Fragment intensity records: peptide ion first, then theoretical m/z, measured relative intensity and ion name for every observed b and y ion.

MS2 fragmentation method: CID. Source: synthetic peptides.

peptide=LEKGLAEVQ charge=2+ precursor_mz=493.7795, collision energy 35
147.076	24	y(1)
243.134	15	b(2)
246.145	41	y(2)
371.229	5	b(3)
375.187	11	y(3)
420.745	8	b(8)++
428.250	3	b(4)
446.225	33	y(4)
541.334	42	b(5)
559.309	1	y(5)
612.372	36	b(6)
616.330	11	y(6)
741.414	49	b(7)
744.425	43	y(7)
840.483	100	b(8)
873.468	4	y(8)

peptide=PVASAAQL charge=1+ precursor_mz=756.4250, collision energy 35
260.160	4	y(2)
268.166	12	b(3)
331.198	3	y(3)
355.198	14	b(4)
402.235	2	y(4)
426.235	20	b(5)
489.267	13	y(5)
497.272	60	b(6)
560.304	15	y(6)
625.330	100	b(7)

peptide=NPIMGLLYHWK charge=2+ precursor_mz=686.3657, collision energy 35
212.103	4	b(2)
325.187	27	b(3)
333.192	19	y(2)
456.228	13	b(4)
470.251	18	y(3)
513.249	5	b(5)
520.273	2	b(9)++
524.276	3	y(8)++
580.818	29	y(9)++
613.313	2	b(10)++
626.333	14	b(6)
629.344	40	y(10)++
633.314	45	y(4)
739.417	19	b(7)
746.398	26	y(5)
859.482	13	y(6)
902.480	11	b(8)
916.504	100	y(7)
1039.539	33	b(9)
1047.544	75	y(8)
1160.629	26	y(9)
1225.619	14	b(10)

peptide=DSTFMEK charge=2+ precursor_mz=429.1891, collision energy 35
147.113	6	y(1)
203.066	30	b(2)
276.155	13	y(2)
304.114	6	b(3)
328.160	6	y(5)++
371.676	4	y(6)++
407.196	19	y(3)
451.182	2	b(4)
554.264	49	y(4)
582.223	6	b(5)
655.312	100	y(5)
711.265	8	b(6)

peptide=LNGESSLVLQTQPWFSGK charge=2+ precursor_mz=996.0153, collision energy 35
291.166	3	y(3)
414.198	3	b(4)
438.235	7	y(4)
588.262	1	b(6)
596.311	1	y(10)++
624.314	4	y(5)
701.346	5	b(7)
702.388	2	y(12)++
721.367	100	y(6)
789.420	2	y(14)++
800.415	17	b(8)
849.425	8	y(7)
882.452	3	y(16)++
913.499	15	b(9)
939.473	3	y(17)++
950.473	16	y(8)
1041.557	12	b(10)
1078.532	16	y(9)
1142.605	9	b(11)
1191.616	23	y(10)
1270.664	9	b(12)
1290.684	12	y(11)
1403.768	2	y(12)
1490.800	2	y(13)
1553.796	1	b(14)
1577.832	2	y(14)
1700.864	2	b(15)

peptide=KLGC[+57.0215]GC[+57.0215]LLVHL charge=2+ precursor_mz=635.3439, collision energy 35
242.186	2	b(2)
269.161	38	y(2)
368.229	11	y(3)
377.718	1	y(6)++
451.733	1	b(8)++
459.238	2	b(4)
481.313	3	y(4)
486.244	4	y(8)++
516.260	2	b(5)
569.797	100	b(10)++
571.296	7	y(10)++
594.397	3	y(5)
676.291	1	b(6)
754.428	1	y(6)
789.375	5	b(7)
811.449	5	y(7)
902.459	25	b(8)
971.480	2	y(8)
1001.527	95	b(9)
1028.502	19	y(9)
1141.586	15	y(10)

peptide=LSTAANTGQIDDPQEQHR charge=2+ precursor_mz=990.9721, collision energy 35
312.178	1	y(2)
440.236	5	y(3)
569.279	4	y(4)
633.297	2	y(10)++
659.336	1	b(7)
697.338	1	y(5)
716.357	1	b(8)
769.353	3	y(13)++
794.390	100	y(6)
804.872	3	y(14)++
840.390	4	y(15)++
844.416	2	b(9)
890.914	6	y(16)++
909.417	23	y(7)
934.430	2	y(17)++
957.500	4	b(10)
1024.444	15	y(8)
1072.527	8	b(11)
1137.528	10	y(9)
1187.554	27	b(12)
1265.587	3	y(10)
1322.608	11	y(11)
1423.656	6	y(12)
1537.699	3	y(13)
1541.708	1	b(15)
1608.736	2	y(14)
1806.825	2	b(17)

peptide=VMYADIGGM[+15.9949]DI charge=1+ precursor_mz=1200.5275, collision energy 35
394.180	5	b(3)
451.186	6	y(4)
465.217	2	b(4)
508.207	19	y(5)
580.244	17	b(5)
621.291	53	y(6)
693.328	74	b(6)
736.318	39	y(7)
750.349	30	b(7)
807.371	50	b(8)
954.406	70	b(9)
970.419	71	y(9)
1069.433	100	b(10)
1101.459	2	y(10)

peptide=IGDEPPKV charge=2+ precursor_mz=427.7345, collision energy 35
171.113	17	b(2)
220.647	1	y(4)++
246.181	7	y(2)
286.140	22	b(3)
342.682	4	y(6)++
343.234	9	y(3)
369.195	43	b(7)++
371.193	5	y(7)++
415.182	60	b(4)
440.287	100	y(4)
512.235	5	b(5)
569.329	20	y(5)
609.288	8	b(6)
684.356	50	y(6)
737.383	16	b(7)
741.378	70	y(7)

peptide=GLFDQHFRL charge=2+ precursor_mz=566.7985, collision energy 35
171.113	2	b(2)
286.669	2	y(4)++
288.203	18	y(2)
318.181	4	b(3)
350.698	4	y(5)++
408.212	12	y(6)++
433.208	8	b(4)
435.271	41	y(3)
481.746	100	y(7)++
501.251	70	b(8)++
538.288	8	y(8)++
572.330	19	y(4)
698.326	21	b(6)
700.389	29	y(5)
815.416	28	y(6)
845.394	15	b(7)
962.484	14	y(7)